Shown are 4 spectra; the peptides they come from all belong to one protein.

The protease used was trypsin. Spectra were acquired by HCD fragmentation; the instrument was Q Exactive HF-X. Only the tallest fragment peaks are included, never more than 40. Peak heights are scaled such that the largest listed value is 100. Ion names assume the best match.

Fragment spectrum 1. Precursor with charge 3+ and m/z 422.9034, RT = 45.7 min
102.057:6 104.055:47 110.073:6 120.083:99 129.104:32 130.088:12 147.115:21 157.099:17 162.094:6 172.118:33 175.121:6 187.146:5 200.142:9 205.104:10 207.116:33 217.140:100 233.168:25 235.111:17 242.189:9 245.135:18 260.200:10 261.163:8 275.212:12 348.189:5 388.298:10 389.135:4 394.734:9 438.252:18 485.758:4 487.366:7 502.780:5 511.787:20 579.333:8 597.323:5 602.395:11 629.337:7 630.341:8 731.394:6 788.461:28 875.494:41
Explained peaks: 147.115: y1 +K, 275.212: y2 +K, 388.298: y3 +L, 487.366: y4 +V, 602.395: y5 +D, 788.461: y7 +GE, 394.734: y7²⁺, 875.494: y8 +S, 438.252: y8²⁺, 511.787: y9²⁺ +F, 245.135: b2 +ML, 129.104: y1-H2O, 130.088: y1-NH3, 502.780: y9-H2O²⁺, 217.140: a2, 207.116: int(FS-CO), 233.168: int(LF-CO), 235.111: int(FS), 242.189: int(LK), 261.163: int(LF), 389.135: int(SGED), 102.057: Imm-E, 104.055: Imm-M, 120.083: Imm-F
Peptide: MLFSGEDVLKK
Match probability: 99%

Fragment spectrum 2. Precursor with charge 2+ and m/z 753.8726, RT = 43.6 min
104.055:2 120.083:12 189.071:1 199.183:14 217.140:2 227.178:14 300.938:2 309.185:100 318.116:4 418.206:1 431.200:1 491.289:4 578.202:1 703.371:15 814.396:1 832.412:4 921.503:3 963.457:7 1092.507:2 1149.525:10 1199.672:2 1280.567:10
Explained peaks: 491.289: y5, 703.371: y7 +PD, 832.412: y8 +E, 963.457: y9 +M, 1092.507: y10 +E, 1149.525: y11 +G, 1280.567: y12 +M, 227.178: b2 +IL, 199.183: a2, 318.116: int(MGE), 431.200: int(LMGE), 104.055: Imm-M
Peptide: ILMGEMEPDTGSVK
Match probability: 99%

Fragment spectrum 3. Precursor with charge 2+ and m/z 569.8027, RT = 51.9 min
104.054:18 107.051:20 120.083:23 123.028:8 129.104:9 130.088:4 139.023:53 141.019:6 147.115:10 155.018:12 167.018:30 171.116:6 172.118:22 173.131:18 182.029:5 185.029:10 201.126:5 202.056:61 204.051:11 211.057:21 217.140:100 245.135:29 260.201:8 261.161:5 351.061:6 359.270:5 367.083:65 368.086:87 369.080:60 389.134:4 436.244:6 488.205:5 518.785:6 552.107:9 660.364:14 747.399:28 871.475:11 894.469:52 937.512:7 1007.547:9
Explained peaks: 147.115: y1 +K, 260.201: y2 +L, 359.270: y3 +V, 660.364: y6 +GED, 747.399: y7 +S, 894.469: y8 +F, 1007.547: y9 +L, 245.135: b2 +ML, 129.104: y1-H2O, 130.088: y1-NH3, 217.140: a2, 389.134: int(SGED), 104.054: Imm-M, 120.083: Imm-F
Peptide: MLFSGEDVLK
Match probability: 95%

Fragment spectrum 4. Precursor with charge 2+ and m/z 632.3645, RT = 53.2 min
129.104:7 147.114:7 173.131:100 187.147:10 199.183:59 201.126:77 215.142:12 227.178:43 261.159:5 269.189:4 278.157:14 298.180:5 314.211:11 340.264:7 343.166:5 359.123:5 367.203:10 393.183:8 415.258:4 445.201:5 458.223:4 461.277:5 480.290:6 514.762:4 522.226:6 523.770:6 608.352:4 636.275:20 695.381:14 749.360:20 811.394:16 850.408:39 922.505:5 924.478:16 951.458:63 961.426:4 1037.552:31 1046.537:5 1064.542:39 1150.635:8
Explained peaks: 147.114: y1 +K, 261.159: y2 +N, 461.277: y4 +SL, 608.352: y5 +F, 695.381: y6 +S, 922.505: y8 +NI, 1150.635: y10 +LD, 227.178: b2 +IL, 129.104: y1-H2O, 199.183: a2, 314.211: a3, 343.166: int(LDN)
Peptide: ILDNISFSLNK
Match probability: 90%
Probable co-eluting peptide: SLLTTLNEDMK, 2+, precursor 632.84. Ions: 201.126: b2, 278.157: y2, 393.183: y3, 415.258: b4, 522.226: y4, 636.275: y5, 749.360: y6, 850.408: y7, 951.458: y8, 1064.542: y9

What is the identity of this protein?
ABC-F family ATPase (CKN69_04110, A0A2R7ZUQ6, Carnobacterium divergens).

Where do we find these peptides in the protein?
ILDNISFSLNK (334-344), ILMGEMEPDTGSVK (364-377), MLFSGEDVLK (427-436), MLFSGEDVLKK (427-437).

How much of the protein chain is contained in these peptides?
Coverage: 36 of 542 residues, 7%.